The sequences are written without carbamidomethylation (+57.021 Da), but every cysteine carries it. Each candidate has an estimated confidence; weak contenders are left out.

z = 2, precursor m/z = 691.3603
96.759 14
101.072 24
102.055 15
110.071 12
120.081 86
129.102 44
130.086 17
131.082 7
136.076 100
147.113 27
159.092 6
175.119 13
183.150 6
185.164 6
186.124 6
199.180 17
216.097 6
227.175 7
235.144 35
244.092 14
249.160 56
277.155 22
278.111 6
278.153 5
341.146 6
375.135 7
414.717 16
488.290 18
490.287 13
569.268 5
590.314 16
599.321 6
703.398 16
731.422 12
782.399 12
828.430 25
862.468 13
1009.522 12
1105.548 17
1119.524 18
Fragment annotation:
147.113,y1+ +K
490.287,y4+ +TIE
731.422,y6+ +LQ
862.468,y7+ +M
1105.548,y9+ +NE
277.155,b2+ +IY
129.102,y1-H2O+
130.086,y1-NH3+
249.160,a2+
375.135,NEM internal
101.072,Imm-Q
102.055,Imm-E
136.076,Imm-Y
Candidate peptides:
  IYNEMLQTIEK | 0.90
Precursor error: +7.3 ppm | Bonds covered: 5 of 10 | Source protein: SH3 domain-containing protein (TRIADDRAFT_50721, B3S5Q2) | Position in protein: 275-285 | Measured neutral mass: 1380.706 Da | Stretches of unproven order: I1-Y2, N3-E4, L6-Q7, T8-E10

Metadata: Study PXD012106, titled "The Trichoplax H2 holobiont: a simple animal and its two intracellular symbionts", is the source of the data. Derived from Trichoplax sp. H2. The sample: material: whole animals. The proteins were cleaved with trypsin. Mass spectrometer: Q Exactive. Fragmentation method: HCD.